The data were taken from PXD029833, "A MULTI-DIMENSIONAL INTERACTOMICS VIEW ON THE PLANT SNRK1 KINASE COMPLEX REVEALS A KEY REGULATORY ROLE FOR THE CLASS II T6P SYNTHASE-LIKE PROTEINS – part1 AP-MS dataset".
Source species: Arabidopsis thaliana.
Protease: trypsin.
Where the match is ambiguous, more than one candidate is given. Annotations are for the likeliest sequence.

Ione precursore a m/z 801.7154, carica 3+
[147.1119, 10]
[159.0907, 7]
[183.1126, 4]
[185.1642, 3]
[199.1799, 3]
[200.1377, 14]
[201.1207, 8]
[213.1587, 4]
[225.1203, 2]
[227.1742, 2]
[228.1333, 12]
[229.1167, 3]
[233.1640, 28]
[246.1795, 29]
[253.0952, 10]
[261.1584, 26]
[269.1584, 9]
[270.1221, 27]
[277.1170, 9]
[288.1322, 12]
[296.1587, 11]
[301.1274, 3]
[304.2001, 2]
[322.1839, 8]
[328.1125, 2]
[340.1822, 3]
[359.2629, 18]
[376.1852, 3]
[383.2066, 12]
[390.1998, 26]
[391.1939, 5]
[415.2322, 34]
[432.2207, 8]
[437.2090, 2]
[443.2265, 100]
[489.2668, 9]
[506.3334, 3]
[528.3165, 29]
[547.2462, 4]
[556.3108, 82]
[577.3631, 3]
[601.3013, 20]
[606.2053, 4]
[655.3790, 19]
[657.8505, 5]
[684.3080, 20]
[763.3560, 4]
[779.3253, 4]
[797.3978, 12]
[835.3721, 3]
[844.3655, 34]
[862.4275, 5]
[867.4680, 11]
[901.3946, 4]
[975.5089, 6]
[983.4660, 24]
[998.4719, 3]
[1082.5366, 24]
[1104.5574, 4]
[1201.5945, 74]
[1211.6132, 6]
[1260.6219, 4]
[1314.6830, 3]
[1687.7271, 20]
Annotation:
269.1584	y2+ +HL
432.2207	y3+ +Y
547.2462	y4+ +D
684.3080	y5+ +H
797.3978	y6+ +I
983.4660	y7+ +W
1082.5366	y8+ +V
1687.7271	y13+
844.3655	y13++
901.3946	y14++ +N
261.1584	b2+ +IF
390.1998	b3+ +E
489.2668	b4+ +V
835.3721	y13-H2O++
233.1640	a2+
328.1125	int. PDD
376.1852	int. FEV
159.0907	immonium W
Call: IFEVLNPDDDYVWIHDYHL [secure]
Modifications: none
Monoisotopic mass: 2402.1219 Da
Neutral mass: 2402.124 Da
Peptide ends: one end was not made by the enzyme